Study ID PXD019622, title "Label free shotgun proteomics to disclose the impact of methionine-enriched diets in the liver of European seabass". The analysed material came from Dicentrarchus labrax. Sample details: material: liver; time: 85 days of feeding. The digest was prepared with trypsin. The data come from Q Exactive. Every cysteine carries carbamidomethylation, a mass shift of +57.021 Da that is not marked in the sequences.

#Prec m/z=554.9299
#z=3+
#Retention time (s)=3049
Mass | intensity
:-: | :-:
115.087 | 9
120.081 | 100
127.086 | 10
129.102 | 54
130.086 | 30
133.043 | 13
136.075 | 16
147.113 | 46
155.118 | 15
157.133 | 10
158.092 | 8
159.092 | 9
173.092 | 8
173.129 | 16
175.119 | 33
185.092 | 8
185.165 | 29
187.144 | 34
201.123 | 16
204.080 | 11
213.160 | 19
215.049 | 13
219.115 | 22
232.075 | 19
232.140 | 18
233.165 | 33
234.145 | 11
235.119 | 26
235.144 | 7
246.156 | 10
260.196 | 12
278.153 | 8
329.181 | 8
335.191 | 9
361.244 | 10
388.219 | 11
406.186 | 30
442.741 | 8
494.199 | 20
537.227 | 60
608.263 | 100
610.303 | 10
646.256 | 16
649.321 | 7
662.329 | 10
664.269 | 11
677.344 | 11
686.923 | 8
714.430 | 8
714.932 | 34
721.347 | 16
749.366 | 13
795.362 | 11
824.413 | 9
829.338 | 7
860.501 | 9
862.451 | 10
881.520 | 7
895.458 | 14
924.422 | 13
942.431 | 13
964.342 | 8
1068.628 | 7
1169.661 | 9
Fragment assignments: {"120.081": "imm. F", "133.043": "imm. C(cam)", "158.092": "y1-NH3", "175.119": "y1", "233.165": "a2", "246.156": "y2", "406.186": "y3", "494.199": "internal PHSGD", "537.227": "y4", "608.263": "y5", "721.347": "y6", "924.422": "b9-H2O", "942.431": "b9"}
Assignment: FLPHSGDSTLAMCAR (90%)
Elemental formula: C70H111N21O22S2; Theoretical neutral mass: 1661.7654 Da; Error: +1.5 ppm; Intensity explained: 38%; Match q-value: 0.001; Protein match: DDB1-and CUL4-associated factor 8 (dcaf8, A0A8C4I984); Location: 259-273; Species: Dicentrarchus labrax; Measured neutral mass: 1661.768 Da; Order not shown by the fragments: F1-T9